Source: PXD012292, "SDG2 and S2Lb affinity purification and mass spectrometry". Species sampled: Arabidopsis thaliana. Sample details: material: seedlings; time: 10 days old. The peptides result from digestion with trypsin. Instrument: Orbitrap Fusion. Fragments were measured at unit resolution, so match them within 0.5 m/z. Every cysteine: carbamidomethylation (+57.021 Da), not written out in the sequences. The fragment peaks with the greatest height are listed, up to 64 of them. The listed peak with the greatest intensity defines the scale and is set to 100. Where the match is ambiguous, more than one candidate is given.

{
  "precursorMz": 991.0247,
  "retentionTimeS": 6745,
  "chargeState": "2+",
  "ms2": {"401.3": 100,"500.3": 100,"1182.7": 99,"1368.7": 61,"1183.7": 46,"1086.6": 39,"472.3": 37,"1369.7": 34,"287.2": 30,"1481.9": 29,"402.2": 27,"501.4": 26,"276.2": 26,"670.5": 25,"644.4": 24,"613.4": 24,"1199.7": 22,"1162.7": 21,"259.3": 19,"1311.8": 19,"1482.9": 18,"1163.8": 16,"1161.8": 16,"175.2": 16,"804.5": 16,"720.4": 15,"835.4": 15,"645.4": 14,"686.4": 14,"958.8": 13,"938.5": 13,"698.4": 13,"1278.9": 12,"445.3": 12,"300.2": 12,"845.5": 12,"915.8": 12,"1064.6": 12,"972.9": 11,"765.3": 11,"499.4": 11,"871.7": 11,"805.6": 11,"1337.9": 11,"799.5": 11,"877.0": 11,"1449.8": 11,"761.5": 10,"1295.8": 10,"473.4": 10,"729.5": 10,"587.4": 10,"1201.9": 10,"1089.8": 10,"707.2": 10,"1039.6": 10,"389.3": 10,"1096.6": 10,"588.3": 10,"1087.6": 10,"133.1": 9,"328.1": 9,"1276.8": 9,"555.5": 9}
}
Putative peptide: [Delta:H(2)C(2)]-IFNVLGEPVDNLGPVDTR
Certainty: 90%
PTMs: an acetaldehyde adduct on the N-terminus
Explained intensity: 60%
Bonds covered: 11 of 17
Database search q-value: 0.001
Taxon: Arabidopsis thaliana
Annotation: 175.2 is y1 | 276.2 is y2 | 587.4 is y5 | 644.4 is y6 | 871.7 is y8 | 1182.7 is y11 | 1311.8 is y12 | 1368.7 is y13 | 1481.9 is y14 | 287.2 is b2 | 401.3 is b3 | 500.3 is b4 | 613.4 is b5 | 670.5 is b6 | 799.5 is b7 | 1337.9 is b12 | 259.3 is a2 or y2-NH3 | 472.3 is y4-H2O or a4 | 402.2 is b3 M+1 | 501.4 is b4 M+1 | 1183.7 is y11 M+1 | 1369.7 is y13 M+1 | 1482.9 is y14 M+1